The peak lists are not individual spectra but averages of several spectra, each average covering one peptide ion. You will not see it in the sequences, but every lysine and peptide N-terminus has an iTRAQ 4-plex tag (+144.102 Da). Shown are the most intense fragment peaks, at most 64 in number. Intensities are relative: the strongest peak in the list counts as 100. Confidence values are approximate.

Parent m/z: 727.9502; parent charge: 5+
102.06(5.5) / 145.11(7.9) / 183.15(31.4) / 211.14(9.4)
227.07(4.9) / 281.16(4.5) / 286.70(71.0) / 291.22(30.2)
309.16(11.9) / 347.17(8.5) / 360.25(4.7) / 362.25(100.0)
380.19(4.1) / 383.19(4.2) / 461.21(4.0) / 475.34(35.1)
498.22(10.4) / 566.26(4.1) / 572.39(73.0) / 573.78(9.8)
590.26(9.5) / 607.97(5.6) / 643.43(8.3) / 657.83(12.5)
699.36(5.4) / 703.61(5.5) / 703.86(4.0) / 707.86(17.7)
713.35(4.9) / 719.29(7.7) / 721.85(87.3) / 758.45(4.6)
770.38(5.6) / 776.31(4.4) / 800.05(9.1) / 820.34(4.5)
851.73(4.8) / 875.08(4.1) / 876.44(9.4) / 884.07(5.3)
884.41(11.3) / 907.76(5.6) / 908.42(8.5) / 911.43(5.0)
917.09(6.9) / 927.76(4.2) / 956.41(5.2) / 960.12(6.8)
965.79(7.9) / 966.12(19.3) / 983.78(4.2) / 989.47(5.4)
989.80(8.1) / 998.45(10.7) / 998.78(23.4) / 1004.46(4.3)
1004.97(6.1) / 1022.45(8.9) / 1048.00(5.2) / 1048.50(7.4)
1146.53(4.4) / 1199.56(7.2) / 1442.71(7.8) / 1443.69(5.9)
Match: SDNEETLGRPAQPPNAGESPHS[+79.9663]PGVEDAPIAK (prob. 80%); SDNEETLGRPAQPPNAGES[+79.9663]PHSPGVEDAPIAK (prob. 20%)
Organism: Mus musculus
Peaks accounted for for the leading candidate: Imm-E at 102.06, intact tag at 145.11, PI-CO internal at 183.15, PI internal at 211.14, y4++ at 286.70, y1+ at 291.22, PPN internal at 309.16, b2+ at 347.17, y2+ at 362.25, PPNA internal at 380.19, PGVE internal at 383.19, b3+ at 461.21, y3+ at 475.34, PGVED internal at 498.22, PPNAGE internal at 566.26, y4+ at 572.39, b9++ at 573.78, b4+ at 590.26, y5+ at 643.43, b11++ at 657.83, b12-NH3++ at 713.35, b5+ at 719.29, b12++ at 721.85, y6+ at 758.45, b13++ at 770.38, b6+ at 820.34, b24+++ at 884.07, b24+++ isotope at 884.41, b25+++ at 917.09, b27+++ at 998.45, b27+++ isotope at 998.78, b19++ at 1048.00, b19++ isotope at 1048.50, b22-H3PO4++ at 1199.56, b12+ at 1442.71

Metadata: Sample from Mus musculus. The method of fragmentation was HCD.